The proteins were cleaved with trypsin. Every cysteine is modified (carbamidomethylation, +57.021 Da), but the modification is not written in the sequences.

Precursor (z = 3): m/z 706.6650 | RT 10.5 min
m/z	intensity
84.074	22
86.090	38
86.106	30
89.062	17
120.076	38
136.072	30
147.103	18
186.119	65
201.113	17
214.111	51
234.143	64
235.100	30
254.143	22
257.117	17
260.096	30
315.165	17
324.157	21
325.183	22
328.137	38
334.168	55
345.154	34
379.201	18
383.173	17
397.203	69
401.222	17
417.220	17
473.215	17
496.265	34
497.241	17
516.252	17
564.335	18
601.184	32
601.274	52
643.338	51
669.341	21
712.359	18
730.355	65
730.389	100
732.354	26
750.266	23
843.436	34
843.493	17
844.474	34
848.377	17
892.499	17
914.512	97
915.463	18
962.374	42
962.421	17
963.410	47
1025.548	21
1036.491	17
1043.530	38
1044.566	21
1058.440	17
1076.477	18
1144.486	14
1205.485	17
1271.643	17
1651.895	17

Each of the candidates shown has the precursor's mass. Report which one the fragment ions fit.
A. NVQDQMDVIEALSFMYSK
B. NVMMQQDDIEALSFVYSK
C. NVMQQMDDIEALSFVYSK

NVMQQMDDIEALSFVYSK, option C.

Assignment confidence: firm, 99%
Interpreted peaks: 730.389 -> y6; 914.512 -> y8; 397.203 -> y3; 186.119 -> a2; 234.143 -> y2; 601.274 -> b5; 643.338 -> y5; 962.374 -> b8; 328.137 -> b3-NH3; 1043.530 -> y9; 496.265 -> y4; 345.154 -> b3; 136.072 -> imm Y; 1025.548 -> y9-H2O; 379.201 -> y3-H2O; 712.359 -> y6-H2O; 473.215 -> b4; 1058.440 -> b9-NH3; 1271.643 -> y11